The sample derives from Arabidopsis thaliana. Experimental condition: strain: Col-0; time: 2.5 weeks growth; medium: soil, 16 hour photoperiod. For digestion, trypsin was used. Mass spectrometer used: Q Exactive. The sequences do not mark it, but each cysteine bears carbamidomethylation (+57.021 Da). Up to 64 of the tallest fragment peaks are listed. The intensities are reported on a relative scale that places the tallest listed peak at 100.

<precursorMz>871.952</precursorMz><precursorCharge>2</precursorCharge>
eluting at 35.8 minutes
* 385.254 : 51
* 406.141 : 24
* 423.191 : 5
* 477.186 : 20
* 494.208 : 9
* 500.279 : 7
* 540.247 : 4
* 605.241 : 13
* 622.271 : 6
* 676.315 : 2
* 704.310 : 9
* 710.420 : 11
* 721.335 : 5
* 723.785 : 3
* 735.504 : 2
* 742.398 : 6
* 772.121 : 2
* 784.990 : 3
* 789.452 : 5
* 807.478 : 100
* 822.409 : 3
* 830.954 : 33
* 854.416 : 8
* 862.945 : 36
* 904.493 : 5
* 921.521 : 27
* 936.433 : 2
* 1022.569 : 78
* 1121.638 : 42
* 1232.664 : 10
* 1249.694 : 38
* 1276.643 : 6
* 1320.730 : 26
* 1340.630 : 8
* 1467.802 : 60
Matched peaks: y3 +PIR = 385.254, y4 +D = 500.279, y6 +PI = 710.420, y7 +P = 807.478, y8 +N = 921.521, y9 +T = 1022.569, y10 +V = 1121.638, y11 +Q = 1249.694, y12 +A = 1320.730, y13 +F = 1467.802, b4 = 494.208, b5 +Q = 622.271, b6 +V = 721.335, b8 +TN = 936.433, y7-H2O = 789.452, y8-NH3 = 904.493, y11-NH3 = 1232.664, b3-NH3 = 406.141, b4-NH3 = 477.186, b5-NH3 = 605.241, b6-NH3 = 704.310, b12-H2O = 1340.630, precursor-H2O++ = 862.945
ID: QM[Oxidation]FAQVTNPPIDPIR (0.99)
Calculated mass: 1741.8821 Da
Bonds covered: 10 of 14
Measured neutral mass: 1741.889 Da
Stretches of unproven order: Q1-M2, P10-I11, P13-R15